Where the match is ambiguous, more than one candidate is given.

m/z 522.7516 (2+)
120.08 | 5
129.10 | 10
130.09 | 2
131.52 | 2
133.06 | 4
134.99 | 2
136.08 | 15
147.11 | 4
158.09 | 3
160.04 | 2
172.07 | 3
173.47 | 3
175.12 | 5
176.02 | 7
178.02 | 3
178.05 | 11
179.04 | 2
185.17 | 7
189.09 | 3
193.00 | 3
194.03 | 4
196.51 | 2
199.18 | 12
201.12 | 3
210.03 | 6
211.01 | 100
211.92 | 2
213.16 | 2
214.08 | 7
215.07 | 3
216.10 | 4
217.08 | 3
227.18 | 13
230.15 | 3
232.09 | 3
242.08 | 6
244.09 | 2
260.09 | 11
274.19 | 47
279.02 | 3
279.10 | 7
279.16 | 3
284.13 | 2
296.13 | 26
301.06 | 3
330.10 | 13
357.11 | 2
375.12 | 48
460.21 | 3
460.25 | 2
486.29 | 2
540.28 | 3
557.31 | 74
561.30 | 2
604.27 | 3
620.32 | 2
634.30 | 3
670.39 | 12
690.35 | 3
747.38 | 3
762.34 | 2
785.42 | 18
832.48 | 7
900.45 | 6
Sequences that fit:
1. (+57.02)-SDDIPADVR 90%
Chemical formula: C42H69N13O18
Mass error: +0.3 ppm
Intensity explained: 42%
Observed mass: 1043.489 Da
Fragment assignments:
y1 175.12
y2 274.19
y4 460.25
y5 557.31
y5 2+ 279.16
y6 670.39
y7 785.42
y8 900.45
b2 260.09
b3 375.12
y1-NH3 158.09
y5-NH3 540.28
b2-H2O 242.08
b3-H2O 357.11
a2 232.09
internal PAD 284.13

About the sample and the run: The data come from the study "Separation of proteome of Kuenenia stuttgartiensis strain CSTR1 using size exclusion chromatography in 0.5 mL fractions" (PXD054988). The sample was prepared from Candidatus Kuenenia stuttgartensis. Sample conditions: run type: fraction series; strain: CSTR1; material: cell extract; extract: size exclusion fraction F17 (0.5 mL); fraction: F17. The peptides result from digestion with trypsin. The instrument was Orbitrap Fusion, and the fragmentation method was HCD.